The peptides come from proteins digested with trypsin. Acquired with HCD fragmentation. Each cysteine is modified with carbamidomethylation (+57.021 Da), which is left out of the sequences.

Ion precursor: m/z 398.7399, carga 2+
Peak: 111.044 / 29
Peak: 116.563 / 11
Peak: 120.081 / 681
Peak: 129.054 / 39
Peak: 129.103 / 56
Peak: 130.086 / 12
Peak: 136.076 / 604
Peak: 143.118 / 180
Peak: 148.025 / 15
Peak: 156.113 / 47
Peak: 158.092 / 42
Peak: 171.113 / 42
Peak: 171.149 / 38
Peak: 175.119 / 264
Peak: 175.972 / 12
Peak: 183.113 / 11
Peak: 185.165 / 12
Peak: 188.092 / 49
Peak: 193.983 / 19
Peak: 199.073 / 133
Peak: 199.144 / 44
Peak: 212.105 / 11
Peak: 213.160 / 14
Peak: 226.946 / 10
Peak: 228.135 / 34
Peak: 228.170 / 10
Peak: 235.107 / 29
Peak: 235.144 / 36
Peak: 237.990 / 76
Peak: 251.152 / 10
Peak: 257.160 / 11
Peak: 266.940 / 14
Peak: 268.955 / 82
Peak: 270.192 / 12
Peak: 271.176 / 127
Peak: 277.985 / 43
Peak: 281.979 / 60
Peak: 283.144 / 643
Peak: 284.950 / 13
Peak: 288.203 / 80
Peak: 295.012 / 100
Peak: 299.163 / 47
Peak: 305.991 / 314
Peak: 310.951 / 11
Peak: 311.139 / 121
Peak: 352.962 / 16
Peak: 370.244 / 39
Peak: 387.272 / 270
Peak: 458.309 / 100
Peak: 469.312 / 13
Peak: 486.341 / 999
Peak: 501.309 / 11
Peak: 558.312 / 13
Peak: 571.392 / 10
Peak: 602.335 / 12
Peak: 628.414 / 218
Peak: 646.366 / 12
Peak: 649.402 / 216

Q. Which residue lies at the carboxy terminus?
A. That is arginine (R).

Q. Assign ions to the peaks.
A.
| m/z | ion |
|---|---|
| 175.119 | y1 +R |
| 288.203 | y2 +I |
| 387.272 | y3 +V |
| 486.341 | y4 +V |
| 649.402 | y5 +Y |
| 311.139 | b2 +FY |
| 158.092 | y1-NH3 |
| 270.192 | y2-H2O |
| 271.176 | y2-NH3 |
| 370.244 | y3-NH3 |
| 469.312 | y4-NH3 |
| 283.144 | a2 |
| 171.149 | internal-VV-CO |
| 185.165 | internal-VI-CO |
| 199.144 | internal-VV |
| 213.160 | internal-VI |
| 120.081 | F immonium |
| 136.076 | Y immonium |

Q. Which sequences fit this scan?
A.
#1 FYVVIR (very strong, 99%)

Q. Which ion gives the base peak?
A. It is y4 at m/z 486.341: the last 4 residues (VVIR), charge 1+.

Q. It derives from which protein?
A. 5-hydroxytryptamine receptor 3A (HTR3A, P46098), residues 234 to 239.

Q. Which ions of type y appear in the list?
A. y1, y2, y3, y4 and y5.